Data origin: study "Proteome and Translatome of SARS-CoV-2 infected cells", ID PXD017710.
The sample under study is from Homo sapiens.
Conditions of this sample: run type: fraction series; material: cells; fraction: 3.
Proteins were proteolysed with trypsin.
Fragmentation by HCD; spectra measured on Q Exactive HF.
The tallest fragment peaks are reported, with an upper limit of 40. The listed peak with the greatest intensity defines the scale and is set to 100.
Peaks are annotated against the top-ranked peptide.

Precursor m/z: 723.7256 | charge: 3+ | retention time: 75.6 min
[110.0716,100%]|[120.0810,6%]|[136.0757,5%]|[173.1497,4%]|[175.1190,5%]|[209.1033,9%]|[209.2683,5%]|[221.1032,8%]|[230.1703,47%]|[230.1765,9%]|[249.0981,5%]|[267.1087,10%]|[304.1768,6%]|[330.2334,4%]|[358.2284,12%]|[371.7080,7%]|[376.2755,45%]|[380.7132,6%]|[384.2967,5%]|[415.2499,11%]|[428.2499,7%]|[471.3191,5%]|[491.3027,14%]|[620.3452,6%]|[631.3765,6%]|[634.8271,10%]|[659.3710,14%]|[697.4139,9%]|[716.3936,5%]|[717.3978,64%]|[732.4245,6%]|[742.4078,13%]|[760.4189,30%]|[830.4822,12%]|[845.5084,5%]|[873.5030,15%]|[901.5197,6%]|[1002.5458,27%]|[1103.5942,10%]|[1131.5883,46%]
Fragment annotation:
* 376.2755 = y1+ +K[TMT6plex]
* 491.3027 = y2+ +D
* 620.3452 = y3+ +E
* 717.3978 = y4+ +P
* 830.4822 = y5+ +L
* 901.5197 = y6+ +A
* 358.2284 = b1+ +[TMT6plex]-Q
* 415.2499 = b2+ +G
* 659.3710 = b4+ +PF
* 760.4189 = b5+ +T
* 873.5030 = b6+ +L
* 1002.5458 = b7+ +E
* 1131.5883 = b8+ +E
* 634.8271 = b9++ +H
* 742.4078 = b5-H2O+
* 330.2334 = a1+
* 631.3765 = a4+
* 732.4245 = a5+
* 845.5084 = a6+
* 1103.5942 = a8+
* 209.1033 = int. HA
* 249.0981 = int. EH-H2O
* 267.1087 = int. EH
* 110.0716 = immonium H
* 120.0810 = immonium F
* 230.1703 = intact tag
Putative IDs:
- [TMT6plex]-QGPFTLEEHALPEDK[TMT6plex] - 99%
Mods: a TMT 6/10/11-plex tag on the N-terminus and a TMT 6/10/11-plex tag on K15; Calculated monoisotopic mass: 2168.1519 Da; Error: +1.4 ppm; Share of listed intensity explained: 86%; Backbone bonds with an ion: 13 of 14; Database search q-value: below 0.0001; Protein: Pseudouridylate synthase TRUB1 (TRUB1, Q8WWH5); Species: Homo sapiens; Measured neutral mass: 2168.155 Da; Order not fixed by the main ion series: P3-F4